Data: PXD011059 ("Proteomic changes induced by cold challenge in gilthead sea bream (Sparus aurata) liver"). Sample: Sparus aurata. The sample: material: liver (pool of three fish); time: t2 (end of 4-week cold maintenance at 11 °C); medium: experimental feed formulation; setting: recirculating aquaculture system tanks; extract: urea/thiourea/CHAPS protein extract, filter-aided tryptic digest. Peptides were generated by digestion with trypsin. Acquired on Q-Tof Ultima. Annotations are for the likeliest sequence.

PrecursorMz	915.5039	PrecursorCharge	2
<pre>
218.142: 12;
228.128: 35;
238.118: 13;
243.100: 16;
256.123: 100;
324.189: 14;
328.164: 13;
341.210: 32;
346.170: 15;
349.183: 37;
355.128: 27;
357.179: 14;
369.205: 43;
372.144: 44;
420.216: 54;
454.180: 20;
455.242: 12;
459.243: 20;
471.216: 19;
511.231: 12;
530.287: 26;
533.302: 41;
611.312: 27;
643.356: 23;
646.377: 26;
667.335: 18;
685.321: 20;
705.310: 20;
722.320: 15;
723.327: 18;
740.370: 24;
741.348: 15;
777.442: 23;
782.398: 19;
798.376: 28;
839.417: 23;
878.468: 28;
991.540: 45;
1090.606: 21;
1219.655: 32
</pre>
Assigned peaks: 256.12 = b2, 420.22 = y4, 991.54 = y9, 372.14 = internal-NQE, 369.21 = b3, 533.30 = y5, 349.18 = y3, 228.13 = a2, 341.21 = a3, 1219.66 = y11, 878.47 = y8, 611.31 = b5, 646.38 = y6, 740.37 = b6, 839.42 = b7, 777.44 = y7, 1090.61 = y10, 471.22 = internal-NQEV, 723.33 = b6-NH3, 243.10 = internal-NQ, 346.17 = internal-LTM, 722.32 = b6-H2O, 328.16 = internal-LTM-H2O, 238.12 = b2-H2O, 218.14 = y2
Best candidate: (fo)-NLINQEVLTMLLAMAK
Posterior probability: 0.85
Close rivals: nothing close
Modifications: formylation on the N-terminus; Theoretical neutral mass: 1828.9791 Da; Precursor error: +7.7 ppm; Backbone bonds with an ion: 12 of 15; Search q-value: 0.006; From protein: Glucose-6-phosphate isomerase (GPI, A0A671TIT3); Residues: 57-72; Protein's organism: Sparus aurata; Order not shown by the fragments: N1-L2, N4-Q5, A15-K16